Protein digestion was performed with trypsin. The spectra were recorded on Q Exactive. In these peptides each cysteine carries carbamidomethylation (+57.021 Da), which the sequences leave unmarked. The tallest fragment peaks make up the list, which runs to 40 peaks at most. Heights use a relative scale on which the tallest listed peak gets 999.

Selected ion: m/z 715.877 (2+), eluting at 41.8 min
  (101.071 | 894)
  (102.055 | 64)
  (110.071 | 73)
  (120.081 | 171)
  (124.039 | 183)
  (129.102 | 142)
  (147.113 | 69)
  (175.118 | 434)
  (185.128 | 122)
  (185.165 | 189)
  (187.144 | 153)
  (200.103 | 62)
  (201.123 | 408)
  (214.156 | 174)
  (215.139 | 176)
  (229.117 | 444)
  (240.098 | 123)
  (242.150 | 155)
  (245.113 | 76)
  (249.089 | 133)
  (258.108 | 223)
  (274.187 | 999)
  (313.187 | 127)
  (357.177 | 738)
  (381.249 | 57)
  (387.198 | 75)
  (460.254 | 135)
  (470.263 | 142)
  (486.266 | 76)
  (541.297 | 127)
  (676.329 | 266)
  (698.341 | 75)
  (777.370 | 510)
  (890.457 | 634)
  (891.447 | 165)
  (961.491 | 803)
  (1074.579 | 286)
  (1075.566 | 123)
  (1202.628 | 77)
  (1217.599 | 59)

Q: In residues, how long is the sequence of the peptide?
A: Peptide length = 13 residues.

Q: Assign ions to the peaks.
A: 175.12 (y1); 274.19 (y2); 460.25 (y4); 676.33 (y6); 777.37 (y7); 890.46 (y8); 961.49 (y9); 1074.58 (y10); 1202.63 (y11); 229.12 (b2); 357.18 (b3); 470.26 (b4); 541.30 (b5); 201.12 (a2); 185.13 (LA internal); 187.14 (LT-CO internal); 214.16 (QL-CO internal); 215.14 (LT internal); 240.10 (EQ-H2O internal); 242.15 (QL internal); 258.11 (EQ internal); 313.19 (QLA internal); 101.07 (imm Q); 102.06 (imm E)

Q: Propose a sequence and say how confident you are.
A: VEQLALTSEADVR 99%

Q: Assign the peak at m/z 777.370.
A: The ion at m/z 777.370 is y7, corresponding to the last 7 residues (TSEADVR), charge 1+.

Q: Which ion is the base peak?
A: That peak, m/z 274.187, is y2: the last 2 residues (VR), charge 1+.

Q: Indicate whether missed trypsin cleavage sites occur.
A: No, none.

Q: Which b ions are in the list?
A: b2, b3, b4 and b5.